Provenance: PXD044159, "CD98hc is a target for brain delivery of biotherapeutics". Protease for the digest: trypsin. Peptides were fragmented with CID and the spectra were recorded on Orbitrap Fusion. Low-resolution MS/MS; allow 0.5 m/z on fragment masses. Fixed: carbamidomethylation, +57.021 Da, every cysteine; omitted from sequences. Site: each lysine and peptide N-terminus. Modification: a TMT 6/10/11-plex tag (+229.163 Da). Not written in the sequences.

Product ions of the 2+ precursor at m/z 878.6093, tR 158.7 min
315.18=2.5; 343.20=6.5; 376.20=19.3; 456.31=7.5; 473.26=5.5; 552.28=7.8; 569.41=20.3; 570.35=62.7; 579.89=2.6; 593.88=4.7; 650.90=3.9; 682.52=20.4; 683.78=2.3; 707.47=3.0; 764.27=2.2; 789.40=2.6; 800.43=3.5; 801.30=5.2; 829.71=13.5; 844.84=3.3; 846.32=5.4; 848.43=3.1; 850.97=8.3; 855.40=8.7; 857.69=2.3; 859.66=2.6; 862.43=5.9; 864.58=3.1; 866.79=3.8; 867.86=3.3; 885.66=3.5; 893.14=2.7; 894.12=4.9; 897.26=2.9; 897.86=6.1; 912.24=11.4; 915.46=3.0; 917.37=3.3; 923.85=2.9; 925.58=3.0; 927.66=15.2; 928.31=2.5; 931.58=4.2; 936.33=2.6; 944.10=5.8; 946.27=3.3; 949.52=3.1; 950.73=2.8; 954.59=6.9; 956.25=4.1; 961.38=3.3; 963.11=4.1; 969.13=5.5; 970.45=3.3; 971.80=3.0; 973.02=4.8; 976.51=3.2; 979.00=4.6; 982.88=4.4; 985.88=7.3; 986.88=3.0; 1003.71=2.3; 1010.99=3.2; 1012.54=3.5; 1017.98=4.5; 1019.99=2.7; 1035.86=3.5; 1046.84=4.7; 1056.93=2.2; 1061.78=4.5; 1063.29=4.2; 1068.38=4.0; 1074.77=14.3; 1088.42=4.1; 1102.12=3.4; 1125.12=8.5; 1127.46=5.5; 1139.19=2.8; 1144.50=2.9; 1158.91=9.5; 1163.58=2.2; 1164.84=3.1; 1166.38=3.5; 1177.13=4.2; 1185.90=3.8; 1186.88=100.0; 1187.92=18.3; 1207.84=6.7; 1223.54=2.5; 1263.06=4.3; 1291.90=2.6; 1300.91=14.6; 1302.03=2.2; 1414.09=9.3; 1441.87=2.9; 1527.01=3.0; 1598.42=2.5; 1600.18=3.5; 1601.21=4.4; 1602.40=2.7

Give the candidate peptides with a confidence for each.
* ILLLFKPPK (0.99)

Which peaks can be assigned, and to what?
315.18,a1
343.20,b1
376.20,y1
473.26,y2
569.41,b3
570.35,y3
682.52,b4
829.71,b5
927.66,y4
1074.77,y5
1158.91,a6
1186.88,b6
1300.91,y7
1302.03,y7 13C
1414.09,y8

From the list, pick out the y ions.
y1, y2, y3, y4, y5, y7 and y8.